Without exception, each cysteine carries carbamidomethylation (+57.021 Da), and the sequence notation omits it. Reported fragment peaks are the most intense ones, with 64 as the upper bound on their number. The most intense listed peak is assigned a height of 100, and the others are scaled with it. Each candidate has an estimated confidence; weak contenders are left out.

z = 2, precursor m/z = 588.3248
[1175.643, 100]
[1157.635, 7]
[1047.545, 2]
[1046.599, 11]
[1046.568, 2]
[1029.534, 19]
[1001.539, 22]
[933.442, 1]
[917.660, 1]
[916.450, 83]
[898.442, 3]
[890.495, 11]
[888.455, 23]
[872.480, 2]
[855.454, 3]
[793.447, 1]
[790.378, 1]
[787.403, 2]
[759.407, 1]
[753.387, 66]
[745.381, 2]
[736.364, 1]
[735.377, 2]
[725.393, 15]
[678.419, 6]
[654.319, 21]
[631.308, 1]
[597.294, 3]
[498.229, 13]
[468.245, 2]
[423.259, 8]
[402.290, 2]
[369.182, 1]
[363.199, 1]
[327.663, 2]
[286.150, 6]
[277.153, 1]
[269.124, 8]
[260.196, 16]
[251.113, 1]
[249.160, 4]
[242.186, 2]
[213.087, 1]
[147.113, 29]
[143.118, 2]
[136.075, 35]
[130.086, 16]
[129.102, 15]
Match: ERPDVGVYIK
Est. probability: 0.99
Next best: none
Modifications: none; Elemental formula: C53H86N14O16; Calculated mass: 1174.6346 Da
Interpreted peaks: {"1175.643": "prec", "916.450": "b8", "753.387": "b7", "136.075": "imm(Y)", "147.113": "y1", "888.455": "a8", "1001.539": "a9", "654.319": "b6", "1029.534": "b9", "130.086": "y1-NH3", "260.196": "y2", "725.393": "a7", "129.102": "y1-H2O", "498.229": "b4", "1046.599": "y9", "890.495": "y8", "269.124": "b2-NH3", "423.259": "y3", "678.419": "y6", "286.150": "b2", "249.160": "int YI-CO", "898.442": "b8-H2O", "597.294": "b5", "735.377": "b7-H2O", "242.186": "y2-H2O", "872.480": "y8-H2O", "468.245": "int PDVGV", "327.663": "b6^2", "736.364": "b7-NH3", "277.153": "int YI", "631.308": "int PDVGVY", "213.087": "int PD", "793.447": "y7"}

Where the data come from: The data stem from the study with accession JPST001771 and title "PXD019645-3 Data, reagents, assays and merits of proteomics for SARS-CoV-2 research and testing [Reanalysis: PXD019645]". Recorded for this sample: material: cells. The digest was prepared with trypsin. Tandem mass spectra were obtained on Orbitrap Fusion Lumos.